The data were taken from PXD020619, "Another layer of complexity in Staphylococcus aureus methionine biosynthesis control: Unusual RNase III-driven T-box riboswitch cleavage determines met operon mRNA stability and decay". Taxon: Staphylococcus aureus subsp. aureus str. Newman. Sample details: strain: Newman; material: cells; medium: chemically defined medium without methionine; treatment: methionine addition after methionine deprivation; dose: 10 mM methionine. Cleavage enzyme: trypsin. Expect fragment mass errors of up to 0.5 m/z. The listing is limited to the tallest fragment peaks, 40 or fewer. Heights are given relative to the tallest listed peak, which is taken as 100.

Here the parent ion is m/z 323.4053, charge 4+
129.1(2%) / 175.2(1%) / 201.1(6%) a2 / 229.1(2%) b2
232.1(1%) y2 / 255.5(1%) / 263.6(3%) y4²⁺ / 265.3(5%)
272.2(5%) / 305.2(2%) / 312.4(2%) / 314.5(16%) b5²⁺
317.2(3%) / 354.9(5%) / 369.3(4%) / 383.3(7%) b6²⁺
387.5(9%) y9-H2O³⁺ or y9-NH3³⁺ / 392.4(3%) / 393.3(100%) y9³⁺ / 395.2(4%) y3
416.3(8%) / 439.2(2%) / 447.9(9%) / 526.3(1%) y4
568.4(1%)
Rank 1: IDRENHMYGR (very strong, 99%)
PTMs: none
Formula: C53H83N19O17S
Error: -1.1 ppm
Explained intensity: 73%
Backbone bonds with an ion: 6 of 9
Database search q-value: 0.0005
Stretches of unproven order: R3-N5, G9-R10